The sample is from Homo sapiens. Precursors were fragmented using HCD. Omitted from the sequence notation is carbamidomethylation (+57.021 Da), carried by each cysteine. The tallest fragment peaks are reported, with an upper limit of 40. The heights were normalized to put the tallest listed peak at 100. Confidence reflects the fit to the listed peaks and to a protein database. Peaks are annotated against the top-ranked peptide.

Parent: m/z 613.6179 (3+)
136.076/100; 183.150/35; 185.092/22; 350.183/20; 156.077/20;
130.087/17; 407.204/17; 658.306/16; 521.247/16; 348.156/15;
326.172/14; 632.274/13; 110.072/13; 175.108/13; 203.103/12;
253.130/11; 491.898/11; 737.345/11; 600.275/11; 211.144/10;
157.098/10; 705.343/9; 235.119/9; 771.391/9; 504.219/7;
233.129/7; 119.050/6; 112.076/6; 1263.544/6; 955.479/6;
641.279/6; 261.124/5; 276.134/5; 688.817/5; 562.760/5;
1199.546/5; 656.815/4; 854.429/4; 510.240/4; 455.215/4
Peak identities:
156.077,y1 +H
253.130,y2 +P
350.183,y3 +P
407.204,y4 +G
521.247,y5 +N
261.124,y5++
658.306,y6 +H
771.391,y7 +I
510.240,y9++ +TM(ox)
1263.544,y11 +DE
632.274,y11++
688.817,y12++ +I
737.345,y13++ +P
491.898,y13+++
203.103,b2 +TT
235.119,y2-H2O
504.219,y5-NH3
641.279,y6-NH3
854.429,y8-CH4SO
955.479,y9-CH4SO
1199.546,y11-CH4SO
600.275,y11-CH4SO++
656.815,y12-CH4SO++
705.343,y13-CH4SO++
185.092,b2-H2O
348.156,b3-H2O
175.108,a2
183.150,internal PI-CO
211.144,internal PI
326.172,internal PID
455.215,internal PIDE
110.072,H immonium
136.076,Y immonium
Best match: TTYPIDETM(ox)IHNGPPH
Confidence: 99%
Mods: oxidation on M9
Molecular formula: C80H119N21O27S
Share of listed intensity explained: 89%
Bonds covered: 12 of 15
From protein: GDP-L-fucose synthase (GFUS, Q13630)
Residues: 122-137
Organism: Homo sapiens
Neutral mass: 1837.832 Da
Residues whose order the peaks leave open: D6-E7, T8-M9